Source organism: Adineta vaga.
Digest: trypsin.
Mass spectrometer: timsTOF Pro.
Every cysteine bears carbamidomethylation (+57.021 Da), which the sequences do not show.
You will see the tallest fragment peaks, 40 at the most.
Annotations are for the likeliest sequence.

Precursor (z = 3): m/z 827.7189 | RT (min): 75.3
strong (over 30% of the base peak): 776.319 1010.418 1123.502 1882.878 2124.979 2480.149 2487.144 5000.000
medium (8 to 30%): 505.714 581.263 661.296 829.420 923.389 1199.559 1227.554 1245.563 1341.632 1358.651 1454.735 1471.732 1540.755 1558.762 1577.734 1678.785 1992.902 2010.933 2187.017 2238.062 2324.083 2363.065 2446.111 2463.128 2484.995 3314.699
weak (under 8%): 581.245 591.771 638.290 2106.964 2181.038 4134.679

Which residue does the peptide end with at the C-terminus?
The residue is arginine (R).

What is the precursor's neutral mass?
Multiplying (m/z − 1.00728) by 3 gives a neutral mass of 2480.135 Da.

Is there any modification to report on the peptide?
No, none to report.

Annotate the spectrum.
y8 at 1010.418, y18 at 2124.979, y9 at 1123.502, y16 at 1882.878, y6 at 776.319, y7 at 923.389, y19 at 2238.062, b12 at 1358.651, y17 at 2010.933, b11-H2O at 1227.554, b12-NH3 at 1341.632, b14-H2O at 1540.755, y14 at 1678.785, y5 at 661.296, b14 at 1558.762, b13 at 1471.732, b11 at 1245.563, y13 at 1577.734, b5-H2O at 581.263, y8 2+ at 505.714, y18-H2O at 2106.964, b6-H2O at 638.290

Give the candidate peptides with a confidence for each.
ENLNQGFTHGFLLSFDNEQDR
ID confidence: high

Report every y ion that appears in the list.
y5, y6, y7, y8, y9, y13, y14, y16, y17, y18 and y19.

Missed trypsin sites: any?
No missed cleavages.

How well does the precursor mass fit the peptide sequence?
Against the calculated m/z of 827.7192, the error is -0.3 ppm.

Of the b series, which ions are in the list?
b11, b12, b13 and b14.